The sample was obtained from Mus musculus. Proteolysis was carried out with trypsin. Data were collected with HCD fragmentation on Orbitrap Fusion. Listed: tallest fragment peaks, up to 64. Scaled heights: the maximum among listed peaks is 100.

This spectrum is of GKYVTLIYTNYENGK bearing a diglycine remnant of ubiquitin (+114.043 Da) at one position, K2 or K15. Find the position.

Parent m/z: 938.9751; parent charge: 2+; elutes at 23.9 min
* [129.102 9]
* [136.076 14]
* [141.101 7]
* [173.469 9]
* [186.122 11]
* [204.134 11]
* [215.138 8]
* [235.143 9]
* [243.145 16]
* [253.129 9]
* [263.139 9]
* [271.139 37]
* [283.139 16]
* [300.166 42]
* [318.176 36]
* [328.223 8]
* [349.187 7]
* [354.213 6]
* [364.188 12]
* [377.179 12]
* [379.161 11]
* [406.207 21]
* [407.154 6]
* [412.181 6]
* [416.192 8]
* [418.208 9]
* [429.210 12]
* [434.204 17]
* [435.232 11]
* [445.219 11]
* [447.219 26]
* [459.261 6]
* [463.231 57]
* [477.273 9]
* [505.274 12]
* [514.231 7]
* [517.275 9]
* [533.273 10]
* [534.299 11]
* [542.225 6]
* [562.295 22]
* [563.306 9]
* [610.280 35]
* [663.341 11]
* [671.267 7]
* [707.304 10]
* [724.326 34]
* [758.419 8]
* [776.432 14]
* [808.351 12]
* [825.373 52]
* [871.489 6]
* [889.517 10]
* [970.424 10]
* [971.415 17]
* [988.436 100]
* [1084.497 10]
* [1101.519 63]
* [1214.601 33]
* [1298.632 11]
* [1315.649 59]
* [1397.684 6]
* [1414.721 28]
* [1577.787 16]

GK[GG]YVTLIYTNYENGK, with K2 as the site. With the modification on K2 there is a fit to y8 at 988.436, y9 at 1101.519 and y11 at 1315.649; with it on K15 there is not.

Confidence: 99%
Fragment matches:
204.134: y2
318.176: y3
447.219: y4
610.280: y5
724.326: y6
825.373: y7
988.436: y8
1101.519: y9
1214.601: y10
1315.649: y11
1414.721: y12
1577.787: y13
300.166: b2
463.231: b3
562.295: b4
663.341: b5
776.432: b6
889.517: b7
129.102: y1-H2O
186.122: y2-H2O
429.210: y4-H2O
707.304: y6-NH3
808.351: y7-NH3
970.424: y8-H2O
971.415: y8-NH3
1084.497: y9-NH3
1298.632: y11-NH3
1397.684: y12-NH3
283.139: b2-NH3
445.219: b3-H2O
758.419: b6-H2O
435.232: a3
534.299: a4
215.138: internal-TL
235.143: internal-YV-CO
263.139: internal-YV
328.223: internal-TLI
364.188: internal-YVT
379.161: internal-YTN
406.207: internal-K[GG]Y
407.154: internal-NYE
477.273: internal-YVTL
505.274: internal-K[GG]YV
542.225: internal-YTNY
136.076: imm. Y